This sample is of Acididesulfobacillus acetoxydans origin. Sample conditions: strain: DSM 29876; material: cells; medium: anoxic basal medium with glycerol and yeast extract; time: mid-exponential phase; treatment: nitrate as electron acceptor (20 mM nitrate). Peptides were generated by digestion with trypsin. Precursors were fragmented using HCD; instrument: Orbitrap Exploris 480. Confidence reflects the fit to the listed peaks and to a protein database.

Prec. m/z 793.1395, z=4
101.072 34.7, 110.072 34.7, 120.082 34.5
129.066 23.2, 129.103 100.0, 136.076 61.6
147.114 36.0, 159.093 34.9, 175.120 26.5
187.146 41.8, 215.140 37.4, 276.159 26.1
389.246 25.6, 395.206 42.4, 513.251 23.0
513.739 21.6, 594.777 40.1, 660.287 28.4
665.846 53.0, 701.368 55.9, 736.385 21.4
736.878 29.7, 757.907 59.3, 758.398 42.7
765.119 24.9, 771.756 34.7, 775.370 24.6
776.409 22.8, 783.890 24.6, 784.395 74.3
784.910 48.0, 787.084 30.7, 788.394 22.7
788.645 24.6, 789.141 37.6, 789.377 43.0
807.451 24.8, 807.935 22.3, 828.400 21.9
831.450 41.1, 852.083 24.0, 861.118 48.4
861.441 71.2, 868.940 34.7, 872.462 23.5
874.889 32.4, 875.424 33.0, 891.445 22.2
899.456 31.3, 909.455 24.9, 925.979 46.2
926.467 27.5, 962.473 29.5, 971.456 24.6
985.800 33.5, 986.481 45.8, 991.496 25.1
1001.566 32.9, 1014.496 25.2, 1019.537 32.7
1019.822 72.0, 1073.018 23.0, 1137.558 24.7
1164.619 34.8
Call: ITADTDRDHYMTAGEAKEYGLVDEVIEK
Assignment confidence: strong, 90%
Chemical formula: C136H213N35O50S; Precursor mass error: +11.6 ppm; Cleavages seen: 11 of 27; Species: Acididesulfobacillus acetoxydans; Neutral mass: 3168.529 Da
Fragment annotation: y1-H2O+ at 129.103; immonium Y at 136.076; y17++ at 925.979; a2+ at 187.146; y7+ at 831.450; b10++ at 594.777; b2+ at 215.140; y1+ at 147.114; y10+ at 1164.619; immonium H at 110.072; y26+++ at 985.800; y9+ at 1001.566; b16++ at 874.889; b11++ at 660.287; y2+ at 276.159; y3+ at 389.246; y18++ at 991.496; precursor-H2O++++ at 788.645; y19++ at 1073.018